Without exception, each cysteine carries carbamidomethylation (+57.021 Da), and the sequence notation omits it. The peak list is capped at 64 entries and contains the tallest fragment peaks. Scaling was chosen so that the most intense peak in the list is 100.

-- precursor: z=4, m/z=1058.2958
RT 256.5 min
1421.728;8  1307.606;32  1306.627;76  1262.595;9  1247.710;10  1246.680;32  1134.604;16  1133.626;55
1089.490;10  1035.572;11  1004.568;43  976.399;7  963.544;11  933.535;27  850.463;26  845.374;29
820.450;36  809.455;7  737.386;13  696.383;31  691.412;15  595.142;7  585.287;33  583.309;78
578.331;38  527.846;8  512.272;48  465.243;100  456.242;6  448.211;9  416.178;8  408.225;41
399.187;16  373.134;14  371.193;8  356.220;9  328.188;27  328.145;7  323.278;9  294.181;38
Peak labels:
y2: 294.181
b3: 328.188
int. LQE: 371.193
y3: 408.225
int. TGEQ: 416.178
y4-NH3: 448.211
b4: 456.242
y4: 465.243
y5: 578.331
b5: 585.287
y6: 691.412
y7: 820.450
b7: 845.374
y8: 933.535
b8: 976.399
y9: 1004.568
b9: 1089.490
y10: 1133.626
y11: 1246.680
Assignment: DVLQEMEMLNAFSTTIHVPNIATGEQLLEALELLGNFK via the M+1 peak (fairly confident)
Formula: C188H302N46O60S2; Theoretical neutral mass: 4228.1436 Da; Matched intensity: 56%; Organism: Homo sapiens; Residues whose order the peaks leave open: D1-L3, M6-E7, N10-L27, F37-K38

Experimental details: The sample was prepared from Homo sapiens. Experimental condition: material: cell line; strain: OVKATE. Enzyme: trypsin. The fragmentation method was HCD.